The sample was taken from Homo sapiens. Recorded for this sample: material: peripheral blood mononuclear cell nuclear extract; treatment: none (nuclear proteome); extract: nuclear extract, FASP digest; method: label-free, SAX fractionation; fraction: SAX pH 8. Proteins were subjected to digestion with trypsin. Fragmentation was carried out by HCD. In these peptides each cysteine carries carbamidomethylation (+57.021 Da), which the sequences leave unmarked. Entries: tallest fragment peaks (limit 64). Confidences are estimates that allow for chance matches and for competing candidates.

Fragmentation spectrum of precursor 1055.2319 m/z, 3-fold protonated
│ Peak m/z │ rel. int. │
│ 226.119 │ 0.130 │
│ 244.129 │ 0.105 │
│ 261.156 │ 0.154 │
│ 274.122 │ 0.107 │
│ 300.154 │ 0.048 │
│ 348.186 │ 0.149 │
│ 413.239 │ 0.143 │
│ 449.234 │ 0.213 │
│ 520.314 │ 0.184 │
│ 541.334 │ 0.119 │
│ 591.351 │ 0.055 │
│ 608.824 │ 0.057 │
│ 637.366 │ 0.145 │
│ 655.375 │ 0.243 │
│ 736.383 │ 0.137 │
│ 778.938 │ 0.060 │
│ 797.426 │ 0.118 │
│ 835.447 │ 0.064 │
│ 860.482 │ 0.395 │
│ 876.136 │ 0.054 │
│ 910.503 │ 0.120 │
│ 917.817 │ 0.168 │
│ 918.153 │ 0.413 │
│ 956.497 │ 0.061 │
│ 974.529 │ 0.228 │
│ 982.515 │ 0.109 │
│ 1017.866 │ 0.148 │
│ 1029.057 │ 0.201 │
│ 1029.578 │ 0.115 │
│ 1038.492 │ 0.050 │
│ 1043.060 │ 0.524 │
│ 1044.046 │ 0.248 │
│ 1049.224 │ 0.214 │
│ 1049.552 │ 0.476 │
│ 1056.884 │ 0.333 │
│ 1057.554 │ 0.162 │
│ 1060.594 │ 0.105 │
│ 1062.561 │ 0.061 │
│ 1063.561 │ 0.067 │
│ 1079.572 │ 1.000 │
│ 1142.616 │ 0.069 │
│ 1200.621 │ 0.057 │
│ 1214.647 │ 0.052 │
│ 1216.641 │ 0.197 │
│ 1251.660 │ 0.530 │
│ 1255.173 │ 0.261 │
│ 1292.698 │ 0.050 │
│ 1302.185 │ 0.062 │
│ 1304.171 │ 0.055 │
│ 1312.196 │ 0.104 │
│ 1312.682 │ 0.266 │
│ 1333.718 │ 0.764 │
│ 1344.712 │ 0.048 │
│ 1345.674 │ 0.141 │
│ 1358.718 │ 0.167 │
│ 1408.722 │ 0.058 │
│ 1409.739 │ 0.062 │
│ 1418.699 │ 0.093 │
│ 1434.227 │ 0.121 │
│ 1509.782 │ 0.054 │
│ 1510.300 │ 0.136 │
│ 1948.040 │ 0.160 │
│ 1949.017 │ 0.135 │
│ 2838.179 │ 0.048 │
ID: IALDKNPETRPSAAQLLEHPFVSSITSNK
Posterior probability: 90%
PTMs: none | Elemental formula: C139H227N39O45 | Intensity explained: 47% | Cleavages seen: 12 of 28 | Source protein: Serine/threonine-protein kinase 10 (STK10, O94804) | Observed mass: 3162.674 Da | Order taken from the database: I1-D4, P7-T9, R10-L17, P20-F21, S23-I25, N28-K29
Fragment ions: 244.129 = y2-NH3, 261.156 = y2, 300.154 = ALD internal, 348.186 = y3, 413.239 = b4, 449.234 = y4, 541.334 = b5, 608.824 = y11++, 637.366 = b6-H2O, 655.375 = b6, 736.383 = y7, 835.447 = y8, 956.497 = y18-NH3++, 974.529 = b18++, 982.515 = b9, 1043.060 = b19++, 1049.224 = precursor-H2O+++, 1049.552 = precursor-NH3+++, 1062.561 = y10-NH3, 1063.561 = y10-NH3 13C, 1079.572 = y10, 1214.647 = b22++, 1216.641 = y11, 1255.173 = y23++, 1292.698 = b24-H2O++, 1312.196 = y24++, 1345.674 = y12, 1948.040 = b18